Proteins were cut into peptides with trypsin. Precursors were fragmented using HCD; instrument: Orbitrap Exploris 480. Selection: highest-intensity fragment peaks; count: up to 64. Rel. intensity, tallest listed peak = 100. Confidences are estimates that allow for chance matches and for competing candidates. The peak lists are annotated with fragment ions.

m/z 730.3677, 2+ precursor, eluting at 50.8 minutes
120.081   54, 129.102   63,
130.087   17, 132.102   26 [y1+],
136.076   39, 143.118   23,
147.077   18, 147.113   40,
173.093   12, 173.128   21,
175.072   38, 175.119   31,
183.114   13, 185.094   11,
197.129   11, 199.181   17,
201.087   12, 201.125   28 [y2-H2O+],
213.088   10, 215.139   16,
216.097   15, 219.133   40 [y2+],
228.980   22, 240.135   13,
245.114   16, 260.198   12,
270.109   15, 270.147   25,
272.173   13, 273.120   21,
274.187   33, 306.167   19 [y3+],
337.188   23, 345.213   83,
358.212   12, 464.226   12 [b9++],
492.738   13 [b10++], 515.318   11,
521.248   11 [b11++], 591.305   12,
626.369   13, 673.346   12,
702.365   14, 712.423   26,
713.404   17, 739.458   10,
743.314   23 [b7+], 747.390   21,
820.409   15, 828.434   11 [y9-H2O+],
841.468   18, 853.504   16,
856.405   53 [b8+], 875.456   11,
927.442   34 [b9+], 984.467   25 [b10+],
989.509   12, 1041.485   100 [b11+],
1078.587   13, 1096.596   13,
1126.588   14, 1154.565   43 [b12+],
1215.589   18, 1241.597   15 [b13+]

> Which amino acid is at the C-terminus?
Leucine or isoleucine (L/I)

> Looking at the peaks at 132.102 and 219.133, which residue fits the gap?
A difference of 87.031 is observed; it matches serine (S), residue mass 87.032.

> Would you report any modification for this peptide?
No, none.

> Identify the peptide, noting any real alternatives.
1. KGPSDEEIAGGLSSL: almost certain, 99%

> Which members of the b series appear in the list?
b7, b8, b9, b10, b11, b12 and b13.

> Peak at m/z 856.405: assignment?
The signal at m/z 856.405 is annotated b8+: the first 8 residues (KGPSDEEI), charge 1+.

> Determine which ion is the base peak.
m/z 1041.485 = b11+; the first 11 residues (KGPSDEEIAGG), charge 1+.

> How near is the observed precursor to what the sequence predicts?
Calc. m/z 730.3674, error +0.4 ppm.